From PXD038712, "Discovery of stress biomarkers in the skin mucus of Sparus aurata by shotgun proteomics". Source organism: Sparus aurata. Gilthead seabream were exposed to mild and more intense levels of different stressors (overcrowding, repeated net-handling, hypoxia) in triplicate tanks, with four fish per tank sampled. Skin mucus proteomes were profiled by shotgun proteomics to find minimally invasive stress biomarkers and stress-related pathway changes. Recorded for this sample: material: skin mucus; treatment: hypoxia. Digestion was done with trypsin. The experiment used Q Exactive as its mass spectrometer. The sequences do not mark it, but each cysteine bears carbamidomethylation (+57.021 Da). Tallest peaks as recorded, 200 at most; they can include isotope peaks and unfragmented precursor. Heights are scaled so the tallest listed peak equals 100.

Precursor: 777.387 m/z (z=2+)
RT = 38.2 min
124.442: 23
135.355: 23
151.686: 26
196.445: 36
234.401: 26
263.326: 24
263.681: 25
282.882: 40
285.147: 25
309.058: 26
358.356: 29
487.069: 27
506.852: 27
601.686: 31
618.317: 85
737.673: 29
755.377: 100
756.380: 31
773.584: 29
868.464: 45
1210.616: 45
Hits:
* NTQNDLLHSENIR (high)
Modifications: none; Chemical formula: C63H104N22O24; Monoisotopic mass: 1552.7594 Da; Explained intensity: 41%; Protein match: Ezrin b (EZR, A0A671VIE1); Order not fixed by the main ion series: N1-Q3, N4-L6, S9-R13
Interpreted peaks: 755.377 y_6 | 618.317 y_5 | 868.464 y_7 | 1210.616 y_10 | 756.380 y_6 13C